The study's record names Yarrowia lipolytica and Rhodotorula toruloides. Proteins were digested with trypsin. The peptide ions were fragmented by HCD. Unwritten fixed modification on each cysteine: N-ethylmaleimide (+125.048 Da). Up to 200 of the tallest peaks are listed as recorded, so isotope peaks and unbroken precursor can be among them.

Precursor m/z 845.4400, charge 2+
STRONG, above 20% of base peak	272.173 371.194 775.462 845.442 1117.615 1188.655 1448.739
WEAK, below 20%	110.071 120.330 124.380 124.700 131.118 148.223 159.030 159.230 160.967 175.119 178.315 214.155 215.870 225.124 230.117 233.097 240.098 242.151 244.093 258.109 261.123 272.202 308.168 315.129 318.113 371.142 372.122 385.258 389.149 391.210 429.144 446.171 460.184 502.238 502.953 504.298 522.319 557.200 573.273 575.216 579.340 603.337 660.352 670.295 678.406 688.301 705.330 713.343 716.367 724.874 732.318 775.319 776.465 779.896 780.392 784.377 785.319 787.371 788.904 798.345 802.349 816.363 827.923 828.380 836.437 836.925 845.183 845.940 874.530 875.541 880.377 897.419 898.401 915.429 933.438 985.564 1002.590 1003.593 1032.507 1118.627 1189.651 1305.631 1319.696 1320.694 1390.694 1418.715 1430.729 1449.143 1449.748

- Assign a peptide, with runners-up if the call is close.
  1. IQEMADQVPVGHIPR, secure, 99%

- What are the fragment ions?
  Imm-H	110.071
y1	175.119
a2	214.155
b2-NH3	225.124
int QE-CO	230.117
int QE-H2O	240.098
b2	242.151
int DQ	244.093
int QE	258.109
y2	272.173
int ADQ	315.129
int MAD	318.113
int QEM-H2O	371.142
b3	371.194
y3	385.258
int QEM	389.149
int PVGH	391.210
int MADQ	446.171
b4	502.238
int PVGHI	504.298
y4	522.319
b5	573.273
y5	579.340
y12^2	660.352
b6-H2O	670.295
y6	678.406
b6	688.301
y13^2	724.874
y7	775.462
y7 M+1	776.465
y14-H2O^2	779.896
y14-NH3^2	780.392
y14^2	788.904
b7-H2O	798.345
b7	816.363
p-H2O^2	836.437
p-NH3^2	836.925
p^2	845.442
p^2 M+1	845.940
y8	874.530
y8 M+1	875.541
b8-H2O	897.419
b8-NH3	898.401
b8	915.429
y9-NH3	985.564
y9	1002.590
y9 M+1	1003.593
y10	1117.615
y10 M+1	1118.627
y11	1188.655
y11 M+1	1189.651
b12	1305.631
y12	1319.696
y12 M+1	1320.694
b13	1418.715
y13-H2O	1430.729
y13	1448.739
y13 M+1	1449.748

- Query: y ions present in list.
  y1, y2, y3, y4, y5, y6, y7, y8, y9, y10, y11, y12, y13 and y14.